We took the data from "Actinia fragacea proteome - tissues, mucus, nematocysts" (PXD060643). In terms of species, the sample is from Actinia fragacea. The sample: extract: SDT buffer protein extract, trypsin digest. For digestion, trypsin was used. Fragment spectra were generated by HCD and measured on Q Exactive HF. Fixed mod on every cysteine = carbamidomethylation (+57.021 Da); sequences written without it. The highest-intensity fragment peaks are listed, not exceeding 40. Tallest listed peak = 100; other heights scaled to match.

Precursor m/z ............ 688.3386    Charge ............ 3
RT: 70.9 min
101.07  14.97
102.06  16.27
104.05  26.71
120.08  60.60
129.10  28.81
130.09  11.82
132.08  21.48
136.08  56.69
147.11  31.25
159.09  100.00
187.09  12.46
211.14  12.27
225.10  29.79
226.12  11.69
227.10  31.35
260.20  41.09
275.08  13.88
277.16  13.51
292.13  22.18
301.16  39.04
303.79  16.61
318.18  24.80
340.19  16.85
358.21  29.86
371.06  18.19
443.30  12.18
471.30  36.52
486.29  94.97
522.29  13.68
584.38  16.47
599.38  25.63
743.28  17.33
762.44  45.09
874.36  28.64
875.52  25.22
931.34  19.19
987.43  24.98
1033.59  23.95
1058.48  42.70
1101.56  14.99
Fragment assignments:
- y1 +K, 147.11
- y2 +I, 260.20
- y4 +PE, 486.29
- y5 +L, 599.38
- y6 +Y, 762.44
- y7 +L, 875.52
- y9 +SA, 1033.59
- b2 +YQ, 292.13
- b5 +YCQ, 743.28
- b7 +MG, 931.34
- y1-H2O, 129.10
- y1-NH3, 130.09
- internal-LPE, 340.19
- immonium Q, 101.07
- immonium E, 102.06
- immonium M, 104.05
- immonium Y, 136.08
Likeliest peptide: YQYCQMGVSALYLPEIK 99%
PTMs: only the fixed ones; Calculated monoisotopic mass: 2061.9904 Da; Explained intensity: 45%; Bond coverage: 10 of 16; Source protein: Integrin alpha-6-like isoform X1 (LOC116297962, A0A6P8IBG7); Location: 211-227; Precursor neutral mass: 2061.994 Da; Residues whose order the peaks leave open: Y1-Q2, Y3-Q5, M6-G7, S9-A10, P14-E15